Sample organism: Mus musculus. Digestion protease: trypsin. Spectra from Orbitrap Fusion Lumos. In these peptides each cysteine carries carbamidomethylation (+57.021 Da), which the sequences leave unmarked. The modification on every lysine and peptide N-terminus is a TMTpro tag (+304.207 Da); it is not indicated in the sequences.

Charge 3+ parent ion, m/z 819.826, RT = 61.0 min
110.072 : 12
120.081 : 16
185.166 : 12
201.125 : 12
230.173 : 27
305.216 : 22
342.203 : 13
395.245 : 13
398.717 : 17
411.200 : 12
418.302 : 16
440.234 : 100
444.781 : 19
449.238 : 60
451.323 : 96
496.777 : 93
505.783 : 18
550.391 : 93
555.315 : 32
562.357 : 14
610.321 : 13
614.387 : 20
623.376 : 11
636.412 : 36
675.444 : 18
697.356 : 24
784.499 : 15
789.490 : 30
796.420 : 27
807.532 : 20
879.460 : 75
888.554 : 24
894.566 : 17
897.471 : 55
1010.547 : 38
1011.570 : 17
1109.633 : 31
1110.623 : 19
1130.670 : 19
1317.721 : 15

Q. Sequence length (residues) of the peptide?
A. It contains 18 residues.

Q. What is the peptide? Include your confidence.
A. SMSSVTLVILDISGSIVK - confident

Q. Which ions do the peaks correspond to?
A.
y1 +K: 451.323
y2 +V: 550.391
y5 +GSI: 807.532
y6 +S: 894.566
b3 +SMS: 610.321
b4 +S: 697.356
b5 +V: 796.420
b6 +T: 897.471
b7 +L: 1010.547
b8 +V: 1109.633
b6-H2O: 879.460
int. VT: 201.125
int. ILD: 342.203
tag ion: 305.216

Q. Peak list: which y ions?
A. y1, y2, y5 and y6.